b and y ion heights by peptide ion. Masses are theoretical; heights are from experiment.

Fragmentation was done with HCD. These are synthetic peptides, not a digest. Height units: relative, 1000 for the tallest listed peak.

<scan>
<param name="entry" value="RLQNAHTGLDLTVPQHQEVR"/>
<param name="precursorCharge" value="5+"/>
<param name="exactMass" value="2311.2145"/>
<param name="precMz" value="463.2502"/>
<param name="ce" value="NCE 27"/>
<mz>175.1190 274.1874 298.4911 334.6774 360.6986 411.2225 439.7332 447.2330 496.2752 496.7672 531.2885 547.2911 553.7887 583.3311 610.3307 660.8546 661.3466 668.3475 710.3888 720.3900 796.4060 893.4588</mz>
<intensity>33 53 108 83 27 42 77 1000 93 200 94 79 917 46 207 61 79 201 32 58 60 81</intensity>
<annotation>"y1" "y2" "y7^3+" "y5^2+" "b6^2+" "b7^2+" "b8^2+" "y7^2+" "b9^2+" "y8^2+" "y4" "y9^2+" "b10^2+" "b5" "b11^2+" "b12^2+" "y11^2+" "y5" "b13^2+" "b6" "y6" "y7"</annotation>
</scan>

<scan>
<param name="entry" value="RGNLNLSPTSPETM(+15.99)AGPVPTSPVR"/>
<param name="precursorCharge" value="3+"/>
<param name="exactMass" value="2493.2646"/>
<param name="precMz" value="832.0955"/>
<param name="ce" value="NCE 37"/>
<mz>175.1190 214.1299 274.1874 278.1535 280.1635 328.6899 334.6956 371.2401 378.2116 441.2568 458.2722 477.2618 555.2997 559.3198 569.3042 633.8255 656.3726 668.3839 679.3427 684.3493 727.8690 755.4158 757.8670 771.3851 852.4938 870.4352 909.5153 953.5163 970.4933 980.5524 1040.5483 1127.5878 1137.6011 1228.6354 1266.6437 1357.6780 1367.6914 1454.7308 1514.7268 1585.7639 1642.7854</mz>
<intensity>95 5 6 10 5 85 15 85 20 72 107 4 107 61 8 5 1000 134 4 5 22 450 7 12 468 4 526 100 4 299 342 25 6 23 90 6 20 11 8 4 15</intensity>
<annotation>"y1" "b2" "y2" "b5^2+" "y5^2+" "y6^2+" "b6^2+" "y3" "b7^2+" "b4" "y4" "b9^2+" "b5" "y5" "b11^2+" "b12^2+" "y6" "b6" "y13^2+" "b13^2+" "y14^2+" "b7" "b14^2+" "y15^2+" "y8" "y17^2+" "y9" "b9" "y19^2+" "y10" "b10" "y11" "b11" "y12" "b12" "y13" "b13" "y14" "b14" "b15" "b16"</annotation>
</scan>

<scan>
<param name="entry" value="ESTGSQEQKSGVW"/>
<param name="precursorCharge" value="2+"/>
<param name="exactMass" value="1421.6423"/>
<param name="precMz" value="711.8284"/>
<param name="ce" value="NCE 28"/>
<mz>205.0972 217.0819 304.1656 318.1296 361.1870 375.1510 448.2191 462.1831 481.2405 524.7565 531.7385 553.2673 560.2493 576.3140 590.2416 603.7911 609.7835 647.3071 704.3726 719.2842 833.4152 847.3428 961.4738 975.4378 1048.5059 1062.4698 1105.5272 1119.4912 1206.5750 1218.5597 1293.6069</mz>
<intensity>1000 64 167 21 16 26 41 28 22 17 8 14 71 203 38 91 49 15 113 34 146 36 73 17 66 22 101 112 32 177 3</intensity>
<annotation>"y1" "b2" "y2" "b3" "y3" "b4" "y4" "b5" "y8^2+" "y9^2+" "b10^2+" "y10^2+" "b11^2+" "y5" "b6" "y11^2+" "b12^2+" "y12^2+" "y6" "b7" "y7" "b8" "y8" "b9" "y9" "b10" "y10" "b11" "y11" "b12" "y12"</annotation>
</scan>

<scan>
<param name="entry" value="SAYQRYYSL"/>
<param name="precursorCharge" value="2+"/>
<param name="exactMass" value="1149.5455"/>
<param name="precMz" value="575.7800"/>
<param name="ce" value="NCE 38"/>
<mz>132.1019 159.0764 219.1339 303.6534 322.1397 382.1973 385.1850 450.1983 545.2606 606.2994 701.3617 769.3628 829.4203 932.4261 992.4836 1019.4581 1063.5208</mz>
<intensity>696 461 776 40 87 26 11 47 14 813 408 386 731 192 1000 81 96</intensity>
<annotation>"y1" "b2" "y2" "b5^2+" "b3" "y3" "b6^2+" "b4" "y4" "b5" "y5" "b6" "y6" "b7" "y7" "b8" "y8"</annotation>
</scan>

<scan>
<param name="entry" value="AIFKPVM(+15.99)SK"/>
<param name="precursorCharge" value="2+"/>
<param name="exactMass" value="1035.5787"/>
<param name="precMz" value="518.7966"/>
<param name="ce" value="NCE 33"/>
<mz>147.1128 185.1284 234.1448 289.1544 332.1969 353.2018 381.1802 426.7360 480.2487 483.2781 577.3014 656.4130 705.3964 803.4484 852.4648</mz>
<intensity>129 238 67 10 37 52 125 115 33 49 1000 25 191 15 309</intensity>
<annotation>"y1" "b2" "y2" "y5^2+" "b3" "y6^2+" "y3" "y7^2+" "y4" "y8^2+" "y5" "b6" "y6" "b7" "y7"</annotation>
</scan>

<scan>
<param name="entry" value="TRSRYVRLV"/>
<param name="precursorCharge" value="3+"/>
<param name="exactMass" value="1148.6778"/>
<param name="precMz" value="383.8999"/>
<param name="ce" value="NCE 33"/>
<mz>118.0863 231.1703 251.1482 258.1561 332.6799 382.2141 387.2714 446.7718 460.2647 486.3398 516.8067 649.4032 763.4210</mz>
<intensity>358 127 431 247 248 404 781 1000 164 760 489 802 99</intensity>
<annotation>"y1" "y2" "b4^2+" "b2" "b5^2+" "b6^2+" "y3" "y7^2+" "b7^2+" "y4" "b8^2+" "y5" "b6"</annotation>
</scan>

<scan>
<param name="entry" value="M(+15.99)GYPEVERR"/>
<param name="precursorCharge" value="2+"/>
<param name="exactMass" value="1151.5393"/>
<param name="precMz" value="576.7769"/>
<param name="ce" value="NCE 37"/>
<mz>175.1190 205.0641 280.1692 331.2201 344.6905 368.1275 393.2169 460.2627 474.7485 503.2592 559.3311 688.3737 693.2913 785.4265 948.4897 978.4349 1005.5112</mz>
<intensity>666 403 151 366 9 358 1000 33 207 262 109 60 10 436 21 19 18</intensity>
<annotation>"y1" "b2" "y4^2+" "y2" "y5^2+" "b3" "y6^2+" "y3" "y7^2+" "y8^2+" "y4" "y5" "b6" "y6" "y7" "b8" "y8"</annotation>
</scan>

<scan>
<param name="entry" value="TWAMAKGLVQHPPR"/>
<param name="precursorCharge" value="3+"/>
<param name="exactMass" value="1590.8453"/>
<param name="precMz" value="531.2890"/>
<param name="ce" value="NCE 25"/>
<mz>175.1190 288.1343 359.1714 369.2245 452.2616 479.7626 506.2834 516.3091 551.8276 612.3214 617.3479 634.3420 652.8665 709.3741 745.9061 859.4495 903.5159 958.5179 1086.5764</mz>
<intensity>48 255 85 131 58 17 55 44 118 71 234 19 1000 18 18 21 23 23 22</intensity>
<annotation>"y1" "b2" "b3" "y3" "y8^2+" "b9^2+" "y4" "y9^2+" "y10^2+" "b11^2+" "y11^2+" "y5" "y12^2+" "b13^2+" "y13^2+" "b8" "y8" "b9" "b10"</annotation>
</scan>

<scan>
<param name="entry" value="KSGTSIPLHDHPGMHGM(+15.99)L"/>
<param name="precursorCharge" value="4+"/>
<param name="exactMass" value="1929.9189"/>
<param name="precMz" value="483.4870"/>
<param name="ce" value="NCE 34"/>
<mz>132.1019 137.0815 216.1343 231.1214 273.1557 279.1373 287.6634 336.1588 374.2034 379.6698 383.1639 391.8719 420.8586 443.2299 448.1993 453.2095 461.2354 473.2177 505.7128 518.7747 532.5964 551.6036 574.2422 574.3195 587.3042 600.6154 604.2582 630.7842 661.2796 664.3413 679.3106 729.8616 735.8527 758.3324 779.3687 784.4564 895.3913 921.5153 1010.4183 1036.5422 1147.4772</mz>
<intensity>221 6 66 11 33 147 10 83 80 462 26 9 9 639 30 254 1000 130 38 67 48 110 395 374 89 23 44 144 79 19 566 40 14 234 19 29 59 8 52 32 19</intensity>
<annotation>"y1" "b3^2+" "b2" "b5^2+" "b3" "y2" "b6^2+" "y3" "b4" "y7^2+" "y10^3+" "b11^3+" "y11^3+" "b13^3+" "y8^2+" "y12^3+" "b5" "y4" "y9^2+" "b10^2+" "b15^3+" "b16^3+" "y10^2+" "b6" "b11^2+" "b17^3+" "y5" "y11^2+" "y6" "b13^2+" "y12^2+" "b14^2+" "y13^2+" "y7" "y14^2+" "b8" "y8" "b9" "y9" "b10" "y10"</annotation>
</scan>

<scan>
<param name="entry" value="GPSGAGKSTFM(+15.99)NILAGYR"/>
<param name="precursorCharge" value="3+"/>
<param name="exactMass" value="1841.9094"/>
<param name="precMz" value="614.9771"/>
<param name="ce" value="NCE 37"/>
<mz>155.0815 175.1190 242.1135 299.1350 338.1823 370.1721 395.2037 466.2408 555.2885 576.2611 579.3250 692.4090 737.3796 743.3682 806.4519 844.9249 890.4366 953.4873 1037.4720 1151.5150 1288.6354</mz>
<intensity>312 194 89 23 19 57 192 560 21 15 1000 166 21 21 256 68 80 56 20 49 89</intensity>
<annotation>"b2" "y1" "b3" "b4" "y2" "b5" "y3" "y4" "b7" "b12^2+" "y5" "y6" "y13^2+" "b9" "y7" "y16^2+" "b10" "y8" "b11" "b12" "y11"</annotation>
</scan>

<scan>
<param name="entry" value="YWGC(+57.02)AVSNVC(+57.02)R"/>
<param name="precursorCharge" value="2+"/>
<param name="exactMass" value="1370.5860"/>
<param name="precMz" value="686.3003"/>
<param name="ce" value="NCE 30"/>
<mz>175.1190 335.1496 350.1499 407.1714 434.2180 483.2182 548.2609 567.2020 604.7686 635.2930 638.2391 734.3614 737.3076 805.3985 965.4291 1022.4506 1208.5299</mz>
<intensity>34 49 217 63 27 19 59 15 39 321 23 203 24 215 134 1000 33</intensity>
<annotation>"y1" "y2" "b2" "b3" "y3" "y8^2+" "y4" "b4" "y10^2+" "y5" "b5" "y6" "b6" "y7" "y8" "y9" "y10"</annotation>
</scan>

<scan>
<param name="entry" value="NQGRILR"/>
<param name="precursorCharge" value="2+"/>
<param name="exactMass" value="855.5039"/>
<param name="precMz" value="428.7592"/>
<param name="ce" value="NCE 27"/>
<mz>175.1190 243.1088 288.2030 307.7085 371.7378 401.2871 456.2314 569.3154 614.4097 682.3995</mz>
<intensity>1000 285 138 74 166 204 87 112 85 702</intensity>
<annotation>"y1" "b2" "y2" "y5^2+" "y6^2+" "y3" "b4" "b5" "y5" "b6"</annotation>
</scan>